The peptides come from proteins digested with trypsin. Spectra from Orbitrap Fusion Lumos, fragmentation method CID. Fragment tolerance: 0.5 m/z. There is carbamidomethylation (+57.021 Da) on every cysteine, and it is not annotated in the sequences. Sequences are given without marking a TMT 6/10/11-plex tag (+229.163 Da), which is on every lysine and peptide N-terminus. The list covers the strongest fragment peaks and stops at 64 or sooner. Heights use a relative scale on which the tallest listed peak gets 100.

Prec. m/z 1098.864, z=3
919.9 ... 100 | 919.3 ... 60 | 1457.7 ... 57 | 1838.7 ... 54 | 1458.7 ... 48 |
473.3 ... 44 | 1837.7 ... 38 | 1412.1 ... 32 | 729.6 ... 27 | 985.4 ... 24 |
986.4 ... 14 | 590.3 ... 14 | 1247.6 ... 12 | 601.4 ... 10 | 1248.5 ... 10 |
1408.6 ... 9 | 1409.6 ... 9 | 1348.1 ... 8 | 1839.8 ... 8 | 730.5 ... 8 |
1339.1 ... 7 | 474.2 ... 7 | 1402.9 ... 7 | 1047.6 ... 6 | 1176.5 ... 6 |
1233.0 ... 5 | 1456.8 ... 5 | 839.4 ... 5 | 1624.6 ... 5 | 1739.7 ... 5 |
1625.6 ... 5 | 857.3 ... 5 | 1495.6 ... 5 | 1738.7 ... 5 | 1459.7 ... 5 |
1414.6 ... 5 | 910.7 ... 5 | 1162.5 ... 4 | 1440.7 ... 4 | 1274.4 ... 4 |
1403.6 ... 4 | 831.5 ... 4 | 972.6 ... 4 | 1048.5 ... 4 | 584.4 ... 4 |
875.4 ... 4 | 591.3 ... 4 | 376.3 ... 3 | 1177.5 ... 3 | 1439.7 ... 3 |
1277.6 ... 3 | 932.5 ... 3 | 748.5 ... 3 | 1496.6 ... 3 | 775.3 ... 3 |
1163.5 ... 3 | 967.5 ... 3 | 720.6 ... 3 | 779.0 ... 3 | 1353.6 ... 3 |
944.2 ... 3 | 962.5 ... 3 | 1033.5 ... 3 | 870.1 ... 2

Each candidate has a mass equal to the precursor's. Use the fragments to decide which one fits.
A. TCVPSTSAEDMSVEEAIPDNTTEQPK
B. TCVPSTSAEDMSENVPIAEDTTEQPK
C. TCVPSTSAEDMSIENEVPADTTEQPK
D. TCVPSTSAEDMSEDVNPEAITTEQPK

Answer: B (TCVPSTSAEDMSENVPIAEDTTEQPK). Match counts for b and y ions: 17 for A, 26 for B, 19 for C and 21 for D.

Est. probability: 99%
Fragment ions:
m/z 376.3: y1
m/z 473.3: y2
m/z 474.2: y2 M+1
m/z 584.4: y3-NH3
m/z 590.3: b3
m/z 591.3: b3 M+1
m/z 601.4: y3
m/z 729.6: y11++
m/z 779.0: y12++
m/z 831.5: y5
m/z 857.3: b6-H2O
m/z 870.1: b14++
m/z 875.4: b6
m/z 919.3: b15++
m/z 932.5: y6
m/z 962.5: b7
m/z 1033.5: b8
m/z 1047.6: y7
m/z 1048.5: y7 M+1
m/z 1162.5: b9
m/z 1163.5: b9 M+1
m/z 1176.5: y8
m/z 1177.5: y8 M+1
m/z 1247.6: y9
m/z 1248.5: y9 M+1
m/z 1277.6: b10
m/z 1348.1: b23++
m/z 1353.6: y23++
m/z 1408.6: b11
m/z 1409.6: b11 M+1
m/z 1412.1: b24++
m/z 1439.7: y11-H2O
m/z 1440.7: y11-NH3
m/z 1457.7: y11
m/z 1458.7: y11 M+1
m/z 1495.6: b12
m/z 1496.6: b12 M+1
m/z 1624.6: b13
m/z 1625.6: b13 M+1
m/z 1738.7: b14
m/z 1739.7: b14 M+1
m/z 1837.7: b15
m/z 1838.7: b15 M+1